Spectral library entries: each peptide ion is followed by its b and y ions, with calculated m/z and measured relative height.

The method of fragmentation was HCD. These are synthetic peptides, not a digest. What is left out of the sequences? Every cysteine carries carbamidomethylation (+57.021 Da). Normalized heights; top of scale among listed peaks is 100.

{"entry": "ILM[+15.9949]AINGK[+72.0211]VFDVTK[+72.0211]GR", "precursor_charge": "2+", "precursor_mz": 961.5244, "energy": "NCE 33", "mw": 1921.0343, "ms2": [[175.12, 19, "y1"], [227.18, 19, "b2"], [232.14, 21, "y2"], [374.21, 42, "b3"], [432.26, 6, "y3"], [445.25, 55, "b4"], [533.30, 25, "y4"], [558.33, 6, "b5"], [632.37, 38, "y5"], [747.40, 27, "y6"], [894.47, 44, "y7"], [929.51, 8, "b8"], [993.54, 38, "y8"], [1193.65, 12, "y9"], [1250.67, 42, "y10"], [1364.72, 100, "y11"], [1477.80, 26, "y12"], [1548.84, 22, "y13"]]}

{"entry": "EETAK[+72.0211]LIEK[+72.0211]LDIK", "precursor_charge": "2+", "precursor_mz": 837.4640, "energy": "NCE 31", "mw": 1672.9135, "ms2": [[147.11, 32, "y1"], [259.09, 26, "b2"], [260.20, 40, "y2"], [360.14, 27, "b3"], [375.22, 26, "y3"], [429.23, 19, "b7++"], [431.18, 11, "b4"], [488.31, 22, "y4"], [622.38, 10, "y9++"], [631.29, 19, "b5"], [688.42, 33, "y5"], [708.42, 3, "y11++"], [744.38, 12, "b6"], [817.47, 74, "y6"], [857.46, 1, "b7"], [930.55, 92, "y7"], [986.50, 1, "b8"], [1043.63, 100, "y8"], [1186.62, 1, "b9"], [1243.75, 36, "y9"], [1314.79, 15, "y10"], [1415.84, 16, "y11"], [1527.82, 1, "b12"], [1544.88, 1, "y12"]]}

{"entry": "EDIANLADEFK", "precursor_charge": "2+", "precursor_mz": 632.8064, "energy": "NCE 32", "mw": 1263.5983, "ms2": [[147.11, 38, "y1"], [245.08, 100, "b2"], [294.18, 35, "y2"], [358.16, 13, "b3"], [423.22, 16, "y3"], [429.20, 11, "b4"], [538.25, 22, "y4"], [543.24, 9, "b5"], [609.29, 24, "y5"], [656.33, 1, "b6"], [722.37, 11, "y6"], [836.41, 13, "y7"], [842.39, 1, "b8"], [907.45, 12, "y8"], [971.43, 1, "b9"], [1020.54, 1, "y9"]]}

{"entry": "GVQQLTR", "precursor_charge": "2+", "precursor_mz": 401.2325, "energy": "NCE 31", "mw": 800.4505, "ms2": [[157.10, 52, "b2"], [175.12, 40, "y1"], [276.17, 38, "y2"], [285.16, 11, "b3"], [323.19, 8, "y5++"], [389.25, 30, "y3"], [413.21, 1, "b4"], [517.31, 53, "y4"], [526.30, 2, "b5"], [627.35, 14, "b6"], [645.37, 100, "y5"]]}

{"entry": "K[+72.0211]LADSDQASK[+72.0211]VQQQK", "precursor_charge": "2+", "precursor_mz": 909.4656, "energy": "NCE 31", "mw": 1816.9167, "ms2": [[147.11, 13, "y1"], [275.17, 40, "y2"], [314.21, 88, "b2"], [385.24, 44, "b3"], [403.23, 18, "y3"], [500.27, 13, "b4"], [531.29, 91, "y4"], [630.36, 31, "y5"], [644.32, 7, "b11++"], [702.33, 6, "b6"], [830.39, 15, "b7"], [830.47, 16, "y6"], [917.51, 20, "y7"], [988.54, 100, "y8"], [1116.60, 8, "y9"], [1188.57, 5, "b10"], [1231.63, 30, "y10"], [1287.64, 35, "b11"], [1318.66, 32, "y11"], [1433.69, 30, "y12"], [1504.72, 61, "y13"]]}

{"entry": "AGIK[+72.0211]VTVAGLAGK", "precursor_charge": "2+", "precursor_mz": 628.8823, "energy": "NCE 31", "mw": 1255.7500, "ms2": [[129.07, 11, "b2"], [147.11, 60, "y1"], [204.13, 37, "y2"], [242.15, 31, "b3"], [275.17, 26, "y3"], [371.23, 16, "b7++"], [408.25, 1, "y9++"], [435.26, 9, "b9++"], [442.27, 58, "b4"], [445.28, 26, "y5"], [541.33, 15, "b5"], [615.38, 15, "y7"], [642.38, 5, "b6"], [716.43, 100, "y8"], [741.45, 3, "b7"], [812.49, 2, "b8"], [815.50, 84, "y9"], [869.51, 7, "b9"], [1015.61, 59, "y10"], [1128.70, 1, "y11"], [1185.72, 1, "y12"]]}

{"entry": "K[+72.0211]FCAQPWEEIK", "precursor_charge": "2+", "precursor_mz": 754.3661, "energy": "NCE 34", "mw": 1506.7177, "ms2": [[147.11, 22, "y1"], [260.20, 13, "y2"], [348.19, 30, "b2"], [389.24, 8, "y3"], [465.24, 1, "y7++"], [518.28, 15, "y4"], [704.36, 6, "y5"], [801.41, 100, "y6"], [929.47, 3, "y7"], [1000.51, 22, "y8"]]}

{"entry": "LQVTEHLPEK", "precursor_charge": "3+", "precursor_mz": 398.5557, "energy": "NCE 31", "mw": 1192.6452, "ms2": [[147.11, 52, "y1"], [242.15, 47, "b2"], [276.16, 5, "y2"], [312.18, 38, "y5++"], [341.22, 2, "b3"], [354.69, 3, "b6++"], [373.21, 100, "y3"], [376.70, 7, "y6++"], [427.22, 26, "y7++"], [476.76, 51, "y8++"], [486.29, 24, "y4"], [524.28, 1, "b9++"], [540.79, 15, "y9++"], [623.35, 20, "y5"], [708.37, 6, "b6"], [752.39, 13, "y6"], [853.44, 30, "y7"], [952.51, 2, "y8"]]}

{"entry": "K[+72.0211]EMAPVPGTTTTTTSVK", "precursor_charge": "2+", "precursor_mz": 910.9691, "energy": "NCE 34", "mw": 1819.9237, "ms2": [[147.11, 7, "y1"], [246.18, 4, "y2"], [330.17, 100, "b2"], [333.21, 5, "y3"], [461.21, 94, "b3"], [532.24, 21, "b4"], [535.31, 8, "y5"], [547.29, 10, "y11++"], [629.30, 5, "b5"], [636.36, 13, "y6"], [737.40, 7, "y7"], [838.45, 10, "y8"], [882.44, 15, "b8"], [939.50, 4, "y9"], [996.52, 9, "y10"], [1093.57, 92, "y11"], [1289.69, 33, "y13"], [1360.73, 5, "y14"], [1491.77, 5, "y15"]]}

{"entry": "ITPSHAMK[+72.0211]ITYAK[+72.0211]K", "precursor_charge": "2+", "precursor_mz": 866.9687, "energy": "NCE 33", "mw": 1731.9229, "ms2": [[147.11, 84, "y1"], [215.14, 40, "b2"], [347.23, 100, "y2"], [418.27, 51, "y3"], [667.86, 55, "y10++"], [682.38, 51, "y5"], [759.90, 88, "y12++"], [995.58, 39, "y7"], [1126.62, 48, "y8"], [1197.65, 62, "y9"]]}

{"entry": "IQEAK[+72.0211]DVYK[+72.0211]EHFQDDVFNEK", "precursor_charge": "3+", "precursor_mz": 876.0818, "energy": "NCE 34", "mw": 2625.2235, "ms2": [[147.11, 44, "y1"], [242.15, 100, "b2"], [276.16, 18, "y2"], [371.19, 27, "b3"], [390.20, 54, "y3"], [442.23, 10, "b4"], [537.27, 50, "y4"], [610.31, 15, "b9++"], [636.34, 32, "y5"], [639.79, 6, "y10++"], [751.36, 23, "y6"], [804.37, 80, "y12++"], [866.39, 17, "y7"], [885.90, 35, "y13++"], [935.44, 28, "y14++"], [992.95, 27, "y15++"], [994.45, 23, "y8"], [1093.01, 16, "y16++"], [1128.53, 11, "y17++"], [1141.52, 33, "y9"], [1193.05, 21, "y18++"], [1278.57, 36, "y10"], [1407.62, 25, "y11"], [1607.73, 17, "y12"], [1770.80, 9, "y13"]]}

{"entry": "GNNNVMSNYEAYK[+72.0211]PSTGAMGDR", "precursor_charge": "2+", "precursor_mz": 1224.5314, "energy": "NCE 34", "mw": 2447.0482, "ms2": [[175.12, 38, "y1"], [499.23, 13, "b5"], [707.31, 10, "y7"], [891.40, 100, "y9"], [1091.52, 16, "y10"], [1325.62, 15, "y12"]]}

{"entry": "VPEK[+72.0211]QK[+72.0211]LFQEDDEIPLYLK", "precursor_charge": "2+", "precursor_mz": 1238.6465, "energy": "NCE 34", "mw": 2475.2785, "ms2": [[147.11, 19, "y1"], [197.13, 9, "b2"], [260.20, 18, "y2"], [326.17, 6, "b3"], [423.26, 28, "y3"], [526.29, 15, "b4"], [536.34, 6, "y4"], [633.40, 100, "y5"], [654.35, 20, "b5"], [746.48, 5, "y6"], [755.38, 26, "y12++"], [854.46, 18, "b6"], [875.52, 3, "y7"], [967.55, 20, "b7"], [990.55, 3, "y8"], [1105.58, 3, "y9"], [1114.61, 6, "b8"], [1234.62, 3, "y10"], [1242.67, 4, "b9"], [1362.68, 3, "y11"], [1509.75, 7, "y12"], [1622.83, 3, "y13"]]}

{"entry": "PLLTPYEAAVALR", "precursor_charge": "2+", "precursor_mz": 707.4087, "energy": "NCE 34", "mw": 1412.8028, "ms2": [[175.12, 12, "y1"], [211.14, 46, "b2"], [288.20, 3, "y2"], [324.23, 19, "b3"], [359.24, 3, "y3"], [425.28, 9, "b4"], [458.31, 1, "y4"], [495.27, 6, "y9++"], [529.35, 2, "y5"], [545.80, 2, "y10++"], [600.38, 11, "y6"], [729.43, 5, "y7"], [892.49, 10, "y8"], [989.54, 100, "y9"], [1090.59, 30, "y10"], [1203.67, 28, "y11"], [1316.76, 5, "y12"]]}